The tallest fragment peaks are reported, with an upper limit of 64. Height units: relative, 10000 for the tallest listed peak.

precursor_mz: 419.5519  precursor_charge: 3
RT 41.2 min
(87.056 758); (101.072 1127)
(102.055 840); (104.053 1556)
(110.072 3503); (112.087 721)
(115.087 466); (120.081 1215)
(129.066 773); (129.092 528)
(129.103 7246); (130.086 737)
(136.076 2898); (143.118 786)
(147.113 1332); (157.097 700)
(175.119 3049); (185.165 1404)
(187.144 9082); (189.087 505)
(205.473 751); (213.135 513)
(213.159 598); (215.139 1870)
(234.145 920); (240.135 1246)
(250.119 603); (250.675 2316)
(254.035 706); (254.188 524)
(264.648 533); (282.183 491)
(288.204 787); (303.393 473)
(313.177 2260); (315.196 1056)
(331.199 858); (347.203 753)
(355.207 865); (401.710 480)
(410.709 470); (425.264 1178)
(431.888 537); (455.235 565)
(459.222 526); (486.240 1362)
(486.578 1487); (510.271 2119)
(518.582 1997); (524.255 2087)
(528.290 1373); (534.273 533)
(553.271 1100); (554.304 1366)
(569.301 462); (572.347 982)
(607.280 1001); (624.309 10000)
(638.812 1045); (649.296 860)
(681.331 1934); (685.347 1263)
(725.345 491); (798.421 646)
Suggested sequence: SNKEIMEHIR - confident
Modifications: none | Precursor error: -0.3 ppm | Share of listed intensity explained: 19% | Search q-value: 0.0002 | Taxon: Homo sapiens | Measured neutral mass: 1255.634 Da | Stretches of unproven order: S1-N2, K3-E4
Labelled peaks:
87.056,imm N
102.055,imm E
104.053,imm M
110.072,imm H
112.087,imm R-NH3
175.119,y1
213.135,y3++
288.204,y2
425.264,y3
455.235,y7-H2O++
459.222,b4
528.290,y8++
554.304,y4
685.347,y5

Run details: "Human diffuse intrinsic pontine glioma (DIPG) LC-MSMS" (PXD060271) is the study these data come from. The sample was taken from Homo sapiens. The sample: material: cells; extract: anti-Flag immunoprecipitation. Protease: trypsin. Which instrument and fragmentation? Q Exactive HF and HCD.